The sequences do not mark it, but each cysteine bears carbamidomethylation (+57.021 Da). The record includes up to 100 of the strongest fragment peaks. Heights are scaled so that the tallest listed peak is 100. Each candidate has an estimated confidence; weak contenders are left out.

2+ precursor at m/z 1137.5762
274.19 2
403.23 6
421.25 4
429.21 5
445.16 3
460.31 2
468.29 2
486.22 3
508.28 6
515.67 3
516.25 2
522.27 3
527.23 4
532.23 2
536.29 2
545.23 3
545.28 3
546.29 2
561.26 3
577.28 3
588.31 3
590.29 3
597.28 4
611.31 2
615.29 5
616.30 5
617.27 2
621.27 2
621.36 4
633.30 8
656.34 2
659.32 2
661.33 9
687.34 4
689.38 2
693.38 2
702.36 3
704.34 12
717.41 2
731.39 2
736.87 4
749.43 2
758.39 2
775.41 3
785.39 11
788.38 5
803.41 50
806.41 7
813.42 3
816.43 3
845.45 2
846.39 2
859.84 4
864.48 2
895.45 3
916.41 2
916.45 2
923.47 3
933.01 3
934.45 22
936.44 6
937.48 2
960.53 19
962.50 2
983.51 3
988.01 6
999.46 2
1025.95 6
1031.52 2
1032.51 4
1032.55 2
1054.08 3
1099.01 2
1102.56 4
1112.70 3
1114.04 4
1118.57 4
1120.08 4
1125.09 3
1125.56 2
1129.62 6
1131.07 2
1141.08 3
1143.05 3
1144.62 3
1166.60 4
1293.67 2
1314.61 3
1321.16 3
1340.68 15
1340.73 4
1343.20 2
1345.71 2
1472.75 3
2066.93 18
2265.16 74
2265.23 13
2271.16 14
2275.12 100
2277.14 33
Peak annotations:
y(2): 274.19
y(3): 421.25
b(5): 429.21
y(4): 508.28
b(7)-H2O: 615.29
y(5): 621.36
b(7): 633.30
b(8): 704.34
y(6): 749.43
a(9): 775.41
b(9)-H2O: 785.39
b(9): 803.41
y(7)-H2O: 845.45
y(17) 2+: 923.47
b(10): 934.45
y(8): 960.53
b(14): 1314.61
y(12): 1340.68
Call: AAASQGFAVMPDPAPNQLSFVR
Match probability: 99%
PTMs: none
Formula: C101H156N28O30S
Explained intensity: 26%
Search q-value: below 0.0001
Protein match: M28-family zinc peptidase (CCNA_02662, A0A0H3CB63)
Species: Caulobacter vibrioides
Residues the ladder does not order: A1-Q5, G6-F7, P11-A14, P15-N16, V21-R22

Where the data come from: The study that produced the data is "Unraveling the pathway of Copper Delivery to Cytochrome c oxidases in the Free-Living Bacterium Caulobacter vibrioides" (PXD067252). organism=Caulobacter vibrioides NA1000. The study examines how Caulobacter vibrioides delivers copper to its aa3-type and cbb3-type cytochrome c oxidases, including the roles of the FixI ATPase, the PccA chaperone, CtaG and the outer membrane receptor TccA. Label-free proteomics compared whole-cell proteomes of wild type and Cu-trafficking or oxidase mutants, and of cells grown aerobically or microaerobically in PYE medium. Recorded for this sample: strain: NA1000; material: whole cells. The sample was digested using trypsin. Note that the instrument was timsTOF Pro.